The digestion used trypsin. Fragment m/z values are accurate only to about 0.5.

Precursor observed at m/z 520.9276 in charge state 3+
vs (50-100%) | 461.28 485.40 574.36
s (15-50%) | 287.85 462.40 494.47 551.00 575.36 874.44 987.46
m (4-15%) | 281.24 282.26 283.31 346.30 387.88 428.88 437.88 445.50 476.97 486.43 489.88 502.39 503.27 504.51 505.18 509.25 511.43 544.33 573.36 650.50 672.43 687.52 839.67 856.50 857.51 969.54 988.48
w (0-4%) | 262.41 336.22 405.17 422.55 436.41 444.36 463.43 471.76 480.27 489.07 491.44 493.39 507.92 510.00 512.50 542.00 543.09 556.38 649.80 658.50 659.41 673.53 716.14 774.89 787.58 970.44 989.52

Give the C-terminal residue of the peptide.
Arginine, written R.

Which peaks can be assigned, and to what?
y5++ 287.85 | y3+ 346.30 | y7++ 387.88 | y4+ 461.28 | y4+ M+1 462.40 | b9-H2O++ 485.40 | b9++ 494.47 | b4+ 502.39 | b10++ 551.00 | b5+ 573.36 | y5+ 574.36 | y5+ M+1 575.36 | b6+ 672.43 | b6+ M+1 673.53 | y6+ 687.52 | b7+ 787.58 | b8-H2O+ 856.50 | b8-H2O+ M+1 857.51 | b8+ 874.44 | b9-H2O+ 969.54 | b9-H2O+ M+1 970.44 | b9+ 987.46

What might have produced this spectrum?
MLQEAVDSLIDNGR (99%)

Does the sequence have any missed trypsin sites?
Zero missed sites.

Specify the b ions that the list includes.
b4, b5, b6, b7, b8, b9 and b10.

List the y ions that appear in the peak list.
y3, y4, y5, y6 and y7.

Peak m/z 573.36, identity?
m/z 573.36 is due to b5+, that is, the first 5 residues (MLQEA), charge 1+.